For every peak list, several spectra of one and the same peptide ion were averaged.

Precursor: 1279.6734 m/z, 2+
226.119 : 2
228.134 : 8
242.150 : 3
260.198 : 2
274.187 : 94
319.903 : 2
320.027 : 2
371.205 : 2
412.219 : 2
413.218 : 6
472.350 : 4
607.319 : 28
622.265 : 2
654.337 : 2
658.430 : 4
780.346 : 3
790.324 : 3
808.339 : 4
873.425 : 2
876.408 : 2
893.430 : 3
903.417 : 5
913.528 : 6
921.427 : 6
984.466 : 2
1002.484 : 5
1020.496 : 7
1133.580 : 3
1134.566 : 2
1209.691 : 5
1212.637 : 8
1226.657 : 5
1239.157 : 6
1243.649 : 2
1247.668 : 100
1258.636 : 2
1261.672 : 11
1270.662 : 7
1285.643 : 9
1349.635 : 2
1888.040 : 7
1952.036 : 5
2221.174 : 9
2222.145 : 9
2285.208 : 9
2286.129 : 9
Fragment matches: y2 (274.187), y5 (607.319), y12 (1349.635), b3 (228.134), b5 (413.218), b12 (1209.691), b19 (1952.036), b22 (2285.208), y3-H2O (371.205), y12-CH4SO (1285.643), b19-CH4SO (1888.040), b22-CH4SO (2221.174), b22-NH3²⁺ (1134.566), precursor-CH4SO²⁺ (1247.668), precursor-H2O²⁺ (1270.662), internal GIA (242.150), b22-CH4SO+i (2222.145)
Candidate: GAVQGIAELITRPGLM[+15.9949]NVDFADVR 60%

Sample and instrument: Sample: Escherichia coli. Fragmented by HCD.